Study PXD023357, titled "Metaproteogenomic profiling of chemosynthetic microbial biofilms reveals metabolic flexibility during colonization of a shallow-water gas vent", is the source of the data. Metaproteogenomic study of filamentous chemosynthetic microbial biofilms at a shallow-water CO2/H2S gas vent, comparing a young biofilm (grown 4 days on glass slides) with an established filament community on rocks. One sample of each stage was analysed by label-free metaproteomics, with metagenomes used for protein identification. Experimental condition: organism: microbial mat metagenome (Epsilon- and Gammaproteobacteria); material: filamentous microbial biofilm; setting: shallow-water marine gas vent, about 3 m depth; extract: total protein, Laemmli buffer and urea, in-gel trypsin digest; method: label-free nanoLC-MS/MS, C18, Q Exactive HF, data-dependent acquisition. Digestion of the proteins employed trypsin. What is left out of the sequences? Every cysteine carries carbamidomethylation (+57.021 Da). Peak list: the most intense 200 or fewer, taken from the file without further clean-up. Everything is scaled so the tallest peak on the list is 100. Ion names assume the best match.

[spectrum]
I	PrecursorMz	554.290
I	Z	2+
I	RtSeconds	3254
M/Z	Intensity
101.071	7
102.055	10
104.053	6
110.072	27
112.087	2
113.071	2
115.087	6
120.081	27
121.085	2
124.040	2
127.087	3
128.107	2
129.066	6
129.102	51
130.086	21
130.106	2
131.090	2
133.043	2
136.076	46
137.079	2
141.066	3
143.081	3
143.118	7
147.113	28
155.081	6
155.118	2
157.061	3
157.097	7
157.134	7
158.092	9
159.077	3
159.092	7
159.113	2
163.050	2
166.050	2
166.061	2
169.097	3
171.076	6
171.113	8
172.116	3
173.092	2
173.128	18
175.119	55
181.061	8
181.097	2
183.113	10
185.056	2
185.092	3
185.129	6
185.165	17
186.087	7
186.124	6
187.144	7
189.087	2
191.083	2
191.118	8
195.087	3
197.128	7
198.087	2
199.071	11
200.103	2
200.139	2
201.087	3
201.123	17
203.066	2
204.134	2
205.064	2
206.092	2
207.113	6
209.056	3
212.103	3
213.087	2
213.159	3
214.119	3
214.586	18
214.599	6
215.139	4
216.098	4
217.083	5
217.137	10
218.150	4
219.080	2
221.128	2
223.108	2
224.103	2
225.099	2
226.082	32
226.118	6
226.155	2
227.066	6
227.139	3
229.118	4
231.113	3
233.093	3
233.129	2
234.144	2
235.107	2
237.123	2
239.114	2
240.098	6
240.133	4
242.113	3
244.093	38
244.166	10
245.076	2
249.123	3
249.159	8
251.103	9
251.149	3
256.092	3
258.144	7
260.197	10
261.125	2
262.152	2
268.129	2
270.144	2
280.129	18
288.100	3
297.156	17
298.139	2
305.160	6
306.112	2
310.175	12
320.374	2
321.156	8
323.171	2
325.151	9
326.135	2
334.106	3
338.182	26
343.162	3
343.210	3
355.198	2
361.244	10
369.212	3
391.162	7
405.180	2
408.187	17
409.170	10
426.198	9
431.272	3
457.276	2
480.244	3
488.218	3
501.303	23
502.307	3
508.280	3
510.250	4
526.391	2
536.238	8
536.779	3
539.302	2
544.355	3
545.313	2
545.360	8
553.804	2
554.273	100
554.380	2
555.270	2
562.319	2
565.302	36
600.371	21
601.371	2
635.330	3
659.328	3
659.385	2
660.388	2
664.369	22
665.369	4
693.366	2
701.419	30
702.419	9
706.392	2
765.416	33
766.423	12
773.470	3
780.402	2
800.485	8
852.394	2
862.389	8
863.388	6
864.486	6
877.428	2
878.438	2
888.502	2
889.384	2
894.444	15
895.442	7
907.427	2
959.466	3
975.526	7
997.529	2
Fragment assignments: 147.113 = y1+ +K; 260.197 = y2+ +L; 361.244 = y3+ +T; 508.280 = y4+ +M[+15.9949]; 565.302 = y5+ +G; 664.369 = y6+ +V; 765.416 = y7+ +T; 864.486 = y8+ +V; 244.093 = b2+ +EN; 343.162 = b3+ +V; 129.102 = y1-H2O+; 130.086 = y1-NH3+; 501.303 = y5-CH4SO+; 600.371 = y6-CH4SO+; 701.419 = y7-CH4SO+; 800.485 = y8-CH4SO+; 226.082 = b2-H2O+; 227.066 = b2-NH3+; 325.151 = b3-H2O+; 326.135 = b3-NH3+; 426.198 = b4-H2O+; 102.055 = a1+; 216.098 = a2+; 240.133 = internal-TVG-H2O; 258.144 = internal-TVG; 288.100 = internal-GM[+15.9949]T-H2O; 306.112 = internal-GM[+15.9949]T; 405.180 = internal-TVGM[+15.9949]; 104.053 = immonium M; 130.106 = y1-H2O+ 13C; 131.090 = y1-NH3+ 13C; 502.307 = y5-CH4SO+ 13C; 601.371 = y6-CH4SO+ 13C; 665.369 = y6+ 13C; 702.419 = y7-CH4SO+ 13C; 766.423 = y7+ 13C
Likeliest peptide: ENVTVGM[+15.9949]TLK
How sure: high, 99%
Other possibilities: nothing close
Modifications: oxidation on M7
Monoisotopic mass: 1106.5642 Da
Share of listed intensity explained: 33%
Cleavages seen: 8 of 9
Observed mass: 1106.565 Da